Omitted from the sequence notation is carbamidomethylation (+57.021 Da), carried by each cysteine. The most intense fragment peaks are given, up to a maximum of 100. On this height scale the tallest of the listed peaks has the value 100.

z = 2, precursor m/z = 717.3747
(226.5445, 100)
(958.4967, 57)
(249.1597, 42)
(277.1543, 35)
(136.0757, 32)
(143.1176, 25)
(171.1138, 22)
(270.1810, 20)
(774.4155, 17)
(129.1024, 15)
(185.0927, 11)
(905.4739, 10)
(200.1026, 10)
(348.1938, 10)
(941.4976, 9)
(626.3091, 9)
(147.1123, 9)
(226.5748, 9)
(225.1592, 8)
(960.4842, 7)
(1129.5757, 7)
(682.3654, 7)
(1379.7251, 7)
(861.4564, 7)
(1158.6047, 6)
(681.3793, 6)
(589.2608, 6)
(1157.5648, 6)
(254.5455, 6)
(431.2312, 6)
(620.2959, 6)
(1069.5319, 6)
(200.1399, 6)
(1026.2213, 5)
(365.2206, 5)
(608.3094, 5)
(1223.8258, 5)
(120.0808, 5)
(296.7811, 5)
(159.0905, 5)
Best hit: YLAQPSPSGSLWK, probability 99%
Molecular formula: C67H100N16O19
Precursor mass error: -0.2 ppm
Cleavages seen: 6 of 12
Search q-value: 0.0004
Protein match: Amine oxidase (FOMPIDRAFT_102040, S8EXF9)
Position in protein: 231-243
Residues whose order the peaks leave open: Y1-L2, P7-W12
Assigned peaks: 958.4967 (y9); 249.1597 (a2); 277.1543 (b2); 136.0757 (Y immonium); 774.4155 (y7); 129.1024 (y1-H2O); 348.1938 (b3); 147.1123 (y1); 861.4564 (y8); 431.2312 (y8 2+); 1069.5319 (y10-NH3); 159.0905 (W immonium)

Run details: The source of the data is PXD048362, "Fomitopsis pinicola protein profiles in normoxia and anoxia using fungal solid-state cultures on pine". Species of origin: Fomitopsis pinicola. Protease for the digest: trypsin. Measurements were performed with Orbitrap Exploris 480 as the instrument.